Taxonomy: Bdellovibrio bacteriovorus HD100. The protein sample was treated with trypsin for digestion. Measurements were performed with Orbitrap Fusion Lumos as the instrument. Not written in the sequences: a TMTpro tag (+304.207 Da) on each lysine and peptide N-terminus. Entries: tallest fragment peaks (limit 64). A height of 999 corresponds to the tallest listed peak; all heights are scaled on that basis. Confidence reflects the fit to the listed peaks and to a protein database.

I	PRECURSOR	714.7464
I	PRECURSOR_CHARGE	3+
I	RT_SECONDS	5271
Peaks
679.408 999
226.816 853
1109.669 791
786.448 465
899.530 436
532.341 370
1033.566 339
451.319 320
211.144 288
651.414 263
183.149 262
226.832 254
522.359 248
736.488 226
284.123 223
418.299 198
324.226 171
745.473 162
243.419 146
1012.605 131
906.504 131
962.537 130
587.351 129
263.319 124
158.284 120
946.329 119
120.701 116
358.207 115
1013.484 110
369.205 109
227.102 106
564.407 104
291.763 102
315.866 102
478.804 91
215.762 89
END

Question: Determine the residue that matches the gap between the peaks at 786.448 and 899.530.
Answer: Observed difference: 113.082. Matching residue: leucine or isoleucine (L/I). Residue mass: 113.084.

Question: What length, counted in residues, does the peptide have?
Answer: 17 residues.

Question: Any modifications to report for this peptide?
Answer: The answer is no.

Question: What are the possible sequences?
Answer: INFPEGAPLLAQAELVR - high

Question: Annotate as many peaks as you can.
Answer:
183.149: internal PL-CO
211.144: internal PL
227.102: internal PE
284.123: internal PEG
324.226: internal PLL
358.207: y6++
418.299: b1
532.341: b2
587.351: y5
651.414: a3
679.408: b3
786.448: y7
899.530: y8
1033.566: b7
1109.669: y10

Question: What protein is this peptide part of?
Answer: Translocation and assembly module TamB C-terminal domain-containing protein (Bd1556, Q6MMR7), residues 175 to 191.

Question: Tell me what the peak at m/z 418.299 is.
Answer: Peak at m/z 418.299, assigned b1: the first residue (I), charge 1+.

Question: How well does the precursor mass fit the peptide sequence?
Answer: The m/z should be 714.7463 in theory, so the error is +0.2 ppm.